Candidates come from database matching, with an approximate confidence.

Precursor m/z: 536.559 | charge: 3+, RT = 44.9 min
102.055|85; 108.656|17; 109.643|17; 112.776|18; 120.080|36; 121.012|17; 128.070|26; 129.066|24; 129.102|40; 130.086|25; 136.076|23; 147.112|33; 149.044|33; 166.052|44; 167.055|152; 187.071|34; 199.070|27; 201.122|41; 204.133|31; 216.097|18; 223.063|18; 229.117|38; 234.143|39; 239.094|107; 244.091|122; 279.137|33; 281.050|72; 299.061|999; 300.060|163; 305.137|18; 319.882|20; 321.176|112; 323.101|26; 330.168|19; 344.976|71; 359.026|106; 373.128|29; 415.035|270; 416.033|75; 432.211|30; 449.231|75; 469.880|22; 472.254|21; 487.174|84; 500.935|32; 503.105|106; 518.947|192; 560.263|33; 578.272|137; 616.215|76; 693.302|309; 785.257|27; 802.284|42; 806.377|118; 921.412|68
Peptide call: NENEEADLDEQSSK
Conf.: 99%
Mods: none
Calculated mass: 1606.6595 Da
Cleavages seen: 11 of 13
From protein: Protein phosphatase 1 regulatory subunit 12B (PPP1R12B, O60237)
Taxon: Homo sapiens
Measured neutral mass: 1606.655 Da
Order not shown by the fragments: N1-E2, N3-E4
Interpreted peaks: 147.112 [y1] | 234.143 [y2] | 321.176 [y3] | 449.231 [y4] | 578.272 [y5] | 693.302 [y6] | 806.377 [y7] | 921.412 [y8] | 244.091 [b2] | 487.174 [b4] | 616.215 [b5] | 802.284 [b7] | 129.102 [y1-H2O] | 130.086 [y1-NH3] | 432.211 [y4-NH3] | 560.263 [y5-H2O] | 785.257 [b7-NH3] | 216.097 [a2] | 102.055 [immonium E]

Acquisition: The sample was obtained from Homo sapiens. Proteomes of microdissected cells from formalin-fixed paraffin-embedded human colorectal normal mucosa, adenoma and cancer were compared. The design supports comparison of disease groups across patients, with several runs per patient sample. Sample details: material: colorectal tissue, microdissected cells (FFPE); clinical group: normal mucosa. Digestion of the proteins employed trypsin. The spectra were recorded with HCD fragmentation.